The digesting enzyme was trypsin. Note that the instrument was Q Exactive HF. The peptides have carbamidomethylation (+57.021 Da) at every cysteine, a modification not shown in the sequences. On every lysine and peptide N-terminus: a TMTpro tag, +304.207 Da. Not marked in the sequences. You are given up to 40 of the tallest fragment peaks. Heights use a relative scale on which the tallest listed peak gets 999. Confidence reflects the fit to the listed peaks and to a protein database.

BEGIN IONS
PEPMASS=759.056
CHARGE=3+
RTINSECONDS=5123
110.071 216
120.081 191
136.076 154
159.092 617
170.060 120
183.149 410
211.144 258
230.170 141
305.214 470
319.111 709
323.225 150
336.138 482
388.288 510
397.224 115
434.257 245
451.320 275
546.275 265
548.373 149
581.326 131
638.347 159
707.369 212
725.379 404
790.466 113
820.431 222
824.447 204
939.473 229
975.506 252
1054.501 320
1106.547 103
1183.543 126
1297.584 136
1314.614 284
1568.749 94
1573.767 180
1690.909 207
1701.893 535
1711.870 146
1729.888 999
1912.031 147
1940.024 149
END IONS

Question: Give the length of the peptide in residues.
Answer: Its length is 14 residues.

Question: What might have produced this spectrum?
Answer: EFGSVDDENKPIWM - confident

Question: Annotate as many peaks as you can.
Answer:
336.138,y(2)
546.275,y(4)
434.257,b(1)
581.326,b(2)
638.347,b(3)
725.379,b(4)
824.447,b(5)
939.473,b(6)
1054.501,b(7)
1183.543,b(8)
1297.584,b(9)
1729.888,b(10)
1940.024,b(12)
707.369,b(4)-18
1711.870,b(10)-18
1701.893,a(10)
1912.031,a(12)
183.149,int. PI-28
211.144,int. PI
397.224,int. PIW
120.081,imm F
159.092,imm W
305.214,intact tag

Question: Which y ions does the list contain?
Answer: y2 and y4.